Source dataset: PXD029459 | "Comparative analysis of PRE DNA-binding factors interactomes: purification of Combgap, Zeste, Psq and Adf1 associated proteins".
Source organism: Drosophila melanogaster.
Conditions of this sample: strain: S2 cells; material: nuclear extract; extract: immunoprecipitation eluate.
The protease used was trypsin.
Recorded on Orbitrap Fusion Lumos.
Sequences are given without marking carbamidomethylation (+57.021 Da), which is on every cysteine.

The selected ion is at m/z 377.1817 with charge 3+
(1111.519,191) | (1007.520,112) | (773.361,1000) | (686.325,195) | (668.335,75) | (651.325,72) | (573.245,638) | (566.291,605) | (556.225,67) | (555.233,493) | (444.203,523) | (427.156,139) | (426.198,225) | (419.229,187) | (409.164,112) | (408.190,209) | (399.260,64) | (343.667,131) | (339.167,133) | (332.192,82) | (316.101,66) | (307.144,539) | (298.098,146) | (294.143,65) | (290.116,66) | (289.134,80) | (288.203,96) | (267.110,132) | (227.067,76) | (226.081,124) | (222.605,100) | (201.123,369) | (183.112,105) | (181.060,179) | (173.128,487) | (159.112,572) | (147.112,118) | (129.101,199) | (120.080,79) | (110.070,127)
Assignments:
| m/z | ion |
|---|---|
| 110.070 | imm H |
| 129.101 | y1-H2O |
| 147.112 | y1 |
| 173.128 | internal LS-CO |
| 183.112 | internal LS-H2O |
| 201.123 | internal LS |
| 222.605 | y3^2 |
| 226.081 | b2-H2O |
| 227.067 | b2-NH3 |
| 267.110 | internal EH |
| 289.134 | y2-H2O |
| 290.116 | y2-NH3 |
| 298.098 | internal HC |
| 307.144 | y2 |
| 339.167 | b3-H2O |
| 343.667 | y5^2 |
| 426.198 | b4-H2O |
| 444.203 | b4 |
| 555.233 | y4-H2O |
| 556.225 | y4-NH3 |
| 573.245 | y4 |
| 668.335 | b6-H2O |
| 686.325 | b6 |
| 773.361 | y6 |
Matches:
#1 QDLSLEHCK (firm, 99%)
PTMs: only the fixed ones; Monoisotopic mass: 1128.5234 Da; Precursor mass error: -0.1 ppm; Source protein: Limpet, isoform P (Lmpt, M9PFX9)